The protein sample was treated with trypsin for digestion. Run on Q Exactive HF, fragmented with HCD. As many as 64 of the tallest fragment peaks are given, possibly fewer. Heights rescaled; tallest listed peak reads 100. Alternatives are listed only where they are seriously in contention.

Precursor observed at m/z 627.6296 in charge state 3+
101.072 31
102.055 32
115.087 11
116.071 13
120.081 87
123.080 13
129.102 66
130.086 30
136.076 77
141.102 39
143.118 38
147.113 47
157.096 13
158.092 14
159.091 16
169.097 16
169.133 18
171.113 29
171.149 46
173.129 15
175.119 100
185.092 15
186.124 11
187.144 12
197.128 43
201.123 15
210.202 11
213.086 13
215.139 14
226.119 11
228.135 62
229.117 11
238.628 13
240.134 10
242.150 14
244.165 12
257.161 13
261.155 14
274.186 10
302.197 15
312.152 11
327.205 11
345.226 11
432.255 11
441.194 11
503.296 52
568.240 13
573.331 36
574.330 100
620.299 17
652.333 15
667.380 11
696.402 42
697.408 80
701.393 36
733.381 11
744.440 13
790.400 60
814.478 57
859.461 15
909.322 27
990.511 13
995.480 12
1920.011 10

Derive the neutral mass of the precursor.
1879.867 Da, the result of (m/z minus 1.00728) times 3.

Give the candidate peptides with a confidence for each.
M[Oxidation]DLM[Oxidation]EQELDAVAASAVR, 99%

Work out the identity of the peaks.
101.07 = immonium Q, 102.06 = immonium E, 158.09 = y1-NH3, 175.12 = y1, 242.15 = int(AVA), 257.16 = y2-NH3, 274.19 = y2, 312.15 = b3-CH4SO, 345.23 = y3, 432.26 = y4, 503.30 = y5, 574.33 = y6, 744.44 = y8, 859.46 = y9, 909.32 = b7